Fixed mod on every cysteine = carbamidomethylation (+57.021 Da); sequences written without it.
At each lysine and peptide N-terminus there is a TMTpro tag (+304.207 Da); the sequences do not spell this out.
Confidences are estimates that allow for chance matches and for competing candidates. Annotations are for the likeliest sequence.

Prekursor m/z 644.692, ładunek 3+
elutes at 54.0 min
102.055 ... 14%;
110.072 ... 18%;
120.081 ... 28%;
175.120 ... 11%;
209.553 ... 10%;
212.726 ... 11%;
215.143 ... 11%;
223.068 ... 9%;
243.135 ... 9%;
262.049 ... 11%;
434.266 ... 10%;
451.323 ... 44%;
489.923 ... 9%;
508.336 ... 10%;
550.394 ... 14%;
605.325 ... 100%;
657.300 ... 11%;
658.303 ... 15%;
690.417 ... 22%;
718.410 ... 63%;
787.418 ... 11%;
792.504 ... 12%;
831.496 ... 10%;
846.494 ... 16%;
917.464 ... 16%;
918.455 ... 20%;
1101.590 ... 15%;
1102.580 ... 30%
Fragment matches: {"102.055": "immonium E", "110.072": "immonium H", "120.081": "immonium F", "175.120": "y1", "215.143": "internal LE-CO", "243.135": "internal LE", "605.325": "b3", "657.300": "y5", "690.417": "a4", "718.410": "b4", "831.496": "b5"}
Assignment: EGNLIAIFLEEHSR (fairly high, 90%)
PTMs: only the fixed ones | Formula: C80[13C]7H139N21[15N]2O26 | Intensity explained: 53% | Backbone bonds with an ion: 5 of 13 | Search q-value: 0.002 | Protein: Dynamin-binding protein (Dnmbp, Q6TXD4) | Position in protein: 1217-1230 | Species: Mus musculus

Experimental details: Origin (species): Mus musculus. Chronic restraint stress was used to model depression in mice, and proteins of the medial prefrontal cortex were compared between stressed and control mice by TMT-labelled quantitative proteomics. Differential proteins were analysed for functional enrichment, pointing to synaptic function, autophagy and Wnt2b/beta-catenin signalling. Experimental condition: material: medial prefrontal cortex. Digest: trypsin. Run on Orbitrap Fusion Lumos.